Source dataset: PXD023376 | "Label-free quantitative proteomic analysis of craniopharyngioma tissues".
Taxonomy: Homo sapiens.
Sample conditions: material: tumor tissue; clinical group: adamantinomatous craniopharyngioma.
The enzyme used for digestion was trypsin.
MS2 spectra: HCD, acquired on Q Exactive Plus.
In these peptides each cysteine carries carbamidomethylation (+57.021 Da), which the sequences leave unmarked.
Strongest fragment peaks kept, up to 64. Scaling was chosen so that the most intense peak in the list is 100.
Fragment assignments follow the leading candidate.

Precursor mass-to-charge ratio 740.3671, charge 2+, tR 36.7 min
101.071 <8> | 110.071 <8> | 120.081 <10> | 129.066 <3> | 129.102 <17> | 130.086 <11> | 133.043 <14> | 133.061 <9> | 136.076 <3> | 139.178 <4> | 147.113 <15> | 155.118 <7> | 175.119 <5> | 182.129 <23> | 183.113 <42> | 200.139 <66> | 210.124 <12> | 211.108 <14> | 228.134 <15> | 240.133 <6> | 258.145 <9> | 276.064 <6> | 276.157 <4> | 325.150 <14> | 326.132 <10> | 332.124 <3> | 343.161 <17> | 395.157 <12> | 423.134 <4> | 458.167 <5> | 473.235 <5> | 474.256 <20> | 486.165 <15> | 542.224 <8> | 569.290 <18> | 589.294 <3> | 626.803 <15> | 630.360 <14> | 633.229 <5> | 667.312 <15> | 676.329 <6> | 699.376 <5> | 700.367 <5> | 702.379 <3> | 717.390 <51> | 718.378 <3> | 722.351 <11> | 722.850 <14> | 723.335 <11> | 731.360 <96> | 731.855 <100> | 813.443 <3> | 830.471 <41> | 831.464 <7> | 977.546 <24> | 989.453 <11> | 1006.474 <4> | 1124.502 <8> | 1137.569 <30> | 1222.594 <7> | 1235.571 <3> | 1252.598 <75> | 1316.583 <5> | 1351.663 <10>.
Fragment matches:
147.113  y1+
276.157  y2+
474.256  y4+
630.360  y5+
717.390  y6+
830.471  y7+
977.546  y8+
1137.569  y9+
569.290  y9++
1252.598  y10+
626.803  y10++
1351.663  y11+
676.329  y11++
228.134  b2+
343.161  b3+
1006.474  b8+
667.312  b11++
129.102  y1-H2O+
130.086  y1-NH3+
258.145  y2-H2O+
699.376  y6-H2O+
700.367  y6-NH3+
813.443  y7-NH3+
1235.571  y10-NH3+
210.124  b2-H2O+
211.108  b2-NH3+
325.150  b3-H2O+
326.132  b3-NH3+
486.165  b4-NH3+
633.229  b5-NH3+
989.453  b8-NH3+
1316.583  b11-NH3+
101.071  a1+
200.139  a2+
731.360  prec-H2O++
731.855  prec-NH3++
276.064  int. DC
423.134  int. DCF
120.081  Imm-F
133.043  Imm-C(cam)
Top hit: QVDCFLSRPTEK (99%)
PTMs: only the fixed ones
Elemental formula: C63H102N18O21S
Precursor mass error: +0.6 ppm
Bond coverage: 10 of 11
Protein match: Gap junction alpha-1 protein (GJA1, P17302)
Organism: Homo sapiens
Precursor neutral mass: 1478.720 Da
Stretches of unproven order: P9-T10